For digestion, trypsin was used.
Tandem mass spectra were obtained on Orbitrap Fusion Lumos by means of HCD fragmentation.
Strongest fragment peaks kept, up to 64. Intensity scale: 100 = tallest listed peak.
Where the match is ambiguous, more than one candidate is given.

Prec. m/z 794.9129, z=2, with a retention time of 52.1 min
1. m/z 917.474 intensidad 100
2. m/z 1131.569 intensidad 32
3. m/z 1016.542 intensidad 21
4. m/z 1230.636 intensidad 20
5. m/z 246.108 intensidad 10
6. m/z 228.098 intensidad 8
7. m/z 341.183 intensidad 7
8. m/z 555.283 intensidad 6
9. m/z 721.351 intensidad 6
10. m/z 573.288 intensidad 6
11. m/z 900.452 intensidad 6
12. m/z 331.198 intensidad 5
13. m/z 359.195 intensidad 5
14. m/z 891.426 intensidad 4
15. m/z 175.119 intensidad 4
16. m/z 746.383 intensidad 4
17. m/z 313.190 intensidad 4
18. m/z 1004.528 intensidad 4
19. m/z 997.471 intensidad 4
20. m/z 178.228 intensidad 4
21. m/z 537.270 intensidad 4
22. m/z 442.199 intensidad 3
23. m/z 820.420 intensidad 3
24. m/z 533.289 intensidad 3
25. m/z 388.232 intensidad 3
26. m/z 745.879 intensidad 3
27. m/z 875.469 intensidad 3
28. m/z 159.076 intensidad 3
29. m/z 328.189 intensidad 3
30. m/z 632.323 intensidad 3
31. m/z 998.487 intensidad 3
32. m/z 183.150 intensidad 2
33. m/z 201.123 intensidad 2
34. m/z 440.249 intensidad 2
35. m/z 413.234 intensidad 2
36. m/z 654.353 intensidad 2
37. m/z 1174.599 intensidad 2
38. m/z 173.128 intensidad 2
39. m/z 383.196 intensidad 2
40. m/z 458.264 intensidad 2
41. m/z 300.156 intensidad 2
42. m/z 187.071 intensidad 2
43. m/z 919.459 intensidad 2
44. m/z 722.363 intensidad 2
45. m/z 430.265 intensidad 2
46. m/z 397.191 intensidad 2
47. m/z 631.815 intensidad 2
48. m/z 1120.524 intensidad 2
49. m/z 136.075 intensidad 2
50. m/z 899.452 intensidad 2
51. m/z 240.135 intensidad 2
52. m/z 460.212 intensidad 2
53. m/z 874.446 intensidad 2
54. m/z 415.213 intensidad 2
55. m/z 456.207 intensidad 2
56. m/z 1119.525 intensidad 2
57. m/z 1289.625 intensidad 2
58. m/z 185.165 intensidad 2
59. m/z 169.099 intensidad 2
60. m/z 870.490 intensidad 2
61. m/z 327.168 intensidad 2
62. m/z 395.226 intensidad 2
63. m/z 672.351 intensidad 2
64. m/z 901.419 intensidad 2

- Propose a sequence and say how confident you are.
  {"TGSIVDVPVGMGMLGR": "99%"}

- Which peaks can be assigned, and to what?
  159.076 b2, 173.128 SI-CO internal, 175.119 y1, 201.123 SI internal, 228.098 b3-H2O, 246.108 b3, 328.189 IVD internal, 331.198 a4, 341.183 b4-H2O, 359.195 b4, 430.265 a5, 440.249 b5-H2O, 458.264 b5, 533.289 y5, 555.283 b6-H2O, 573.288 b6, 654.353 b7-H2O, 672.351 b7, 721.351 y7, 820.420 y8, 900.452 y9-NH3, 917.474 y9, 1016.542 y10, 1131.569 y11, 1230.636 y12

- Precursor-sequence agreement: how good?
  By calculation the m/z is 794.9129, which means an error of 0.0 ppm.

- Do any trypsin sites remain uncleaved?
  No site was missed.

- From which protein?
  Uncharacterized protein (I4F81_010842, A0ACC3CDJ7, Pyropia yezoensis), residues 132 to 147.